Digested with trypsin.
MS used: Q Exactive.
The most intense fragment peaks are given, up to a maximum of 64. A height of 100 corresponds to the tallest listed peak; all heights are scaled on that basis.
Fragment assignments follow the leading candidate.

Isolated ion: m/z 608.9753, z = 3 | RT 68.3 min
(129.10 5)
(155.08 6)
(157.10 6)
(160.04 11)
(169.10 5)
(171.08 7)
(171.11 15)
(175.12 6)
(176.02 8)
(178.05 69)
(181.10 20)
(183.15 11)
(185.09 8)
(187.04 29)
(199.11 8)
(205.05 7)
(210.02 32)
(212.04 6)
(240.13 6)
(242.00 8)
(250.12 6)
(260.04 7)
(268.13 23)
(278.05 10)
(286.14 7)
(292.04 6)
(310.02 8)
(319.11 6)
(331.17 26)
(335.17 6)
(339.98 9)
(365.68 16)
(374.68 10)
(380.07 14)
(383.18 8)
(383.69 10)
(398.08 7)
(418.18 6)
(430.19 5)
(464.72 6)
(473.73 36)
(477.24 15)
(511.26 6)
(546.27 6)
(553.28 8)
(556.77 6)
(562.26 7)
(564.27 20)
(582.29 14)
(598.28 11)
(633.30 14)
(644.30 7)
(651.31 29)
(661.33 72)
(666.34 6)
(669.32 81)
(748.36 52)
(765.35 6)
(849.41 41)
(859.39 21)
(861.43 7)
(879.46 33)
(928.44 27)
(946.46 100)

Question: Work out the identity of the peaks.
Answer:
| m/z | ion |
|---|---|
| 155.08 | int. GP |
| 157.10 | a2 |
| 169.10 | int. PA |
| 171.11 | int. PT-CO |
| 175.12 | y1 |
| 181.10 | int. PT-H2O |
| 185.09 | b2 |
| 199.11 | int. PT |
| 240.13 | int. PAA |
| 268.13 | int. PST-H2O |
| 286.14 | int. PST |
| 331.17 | y7²⁺ |
| 365.68 | y8-H2O²⁺ |
| 374.68 | y8²⁺ |
| 430.19 | b5 |
| 464.72 | y10-H2O²⁺ |
| 473.73 | y10²⁺ |
| 477.24 | y5 |
| 546.27 | y6-H2O |
| 564.27 | y6 |
| 598.28 | b7 |
| 644.30 | y7-NH3 |
| 651.31 | b8-H2O |
| 661.33 | y7 |
| 669.32 | b8 |
| 748.36 | y8 |
| 849.41 | y9 |
| 879.46 | b10 |
| 928.44 | y10-H2O |
| 946.46 | y10 |

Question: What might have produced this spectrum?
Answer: SPSTGPAAPIPTSPSTSGGR
P(correct): 0.98
Not ruled out: none

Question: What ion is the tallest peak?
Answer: m/z 946.46 is labelled y10, which refers to the last 10 residues (PTSPSTSGGR), charge 1+.

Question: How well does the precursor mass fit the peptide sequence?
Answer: Computed m/z 608.9744, giving +1.5 ppm error.

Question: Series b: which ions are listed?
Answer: b2, b5, b7, b8 and b10.

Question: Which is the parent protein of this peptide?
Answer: dihydrolipoyllysine-residue acetyltransferase (ECC02_005820, A0A7J6Y4U5, Trypanosoma cruzi), residues 131 to 150; the same sequence is also encoded elsewhere (other genes: 1).